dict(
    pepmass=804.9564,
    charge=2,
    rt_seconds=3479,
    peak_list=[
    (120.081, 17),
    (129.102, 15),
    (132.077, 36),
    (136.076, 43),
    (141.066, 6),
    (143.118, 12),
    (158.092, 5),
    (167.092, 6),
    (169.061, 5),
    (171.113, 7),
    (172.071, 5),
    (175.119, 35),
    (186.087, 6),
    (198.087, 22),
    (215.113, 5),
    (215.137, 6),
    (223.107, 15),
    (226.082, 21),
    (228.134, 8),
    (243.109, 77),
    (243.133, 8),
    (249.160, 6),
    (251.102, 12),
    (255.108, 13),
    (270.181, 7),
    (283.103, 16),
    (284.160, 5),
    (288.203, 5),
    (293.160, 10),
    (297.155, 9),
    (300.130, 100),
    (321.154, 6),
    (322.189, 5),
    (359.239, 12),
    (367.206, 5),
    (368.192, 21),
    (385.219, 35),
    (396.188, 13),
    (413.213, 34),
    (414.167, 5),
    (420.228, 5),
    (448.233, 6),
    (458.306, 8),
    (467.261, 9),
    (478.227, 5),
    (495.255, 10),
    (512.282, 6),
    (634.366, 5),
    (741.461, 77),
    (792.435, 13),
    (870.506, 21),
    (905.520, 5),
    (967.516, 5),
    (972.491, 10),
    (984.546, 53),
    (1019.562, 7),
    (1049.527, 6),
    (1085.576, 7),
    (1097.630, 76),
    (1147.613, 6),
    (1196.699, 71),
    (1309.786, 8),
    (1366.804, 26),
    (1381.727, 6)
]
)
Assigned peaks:
mz,ion
175.119,y1 +R
288.203,y2 +I
359.239,y3 +A
458.306,y4 +V
741.461,y7 +PSV
870.506,y8 +E
984.546,y9 +N
1097.630,y10 +L
1196.699,y11 +V
1309.786,y12 +I
1366.804,y13 +G
243.109,b2 +[Carbamidomethyl]-GQ
300.130,b3 +G
413.213,b4 +I
512.282,b5 +V
158.092,y1-NH3
967.516,y9-NH3
226.082,b2-NH3
283.103,b3-NH3
396.188,b4-NH3
495.255,b5-NH3
215.113,a2
385.219,a4
143.118,int(GI-CO)
171.113,int(GI)
186.087,int(QG)
228.134,int(LN)
270.181,int(GIV)
284.160,int(PSV)
Potential peptides:
1) [Carbamidomethyl]-GQGIVLNEPSVVAIR - 35%
Neutral mass: 1607.898 Da

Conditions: Origin (species): Escherichia coli. The proteins underwent trypsin digestion. Acquisition details: instrument Q Exactive, fragmentation HCD.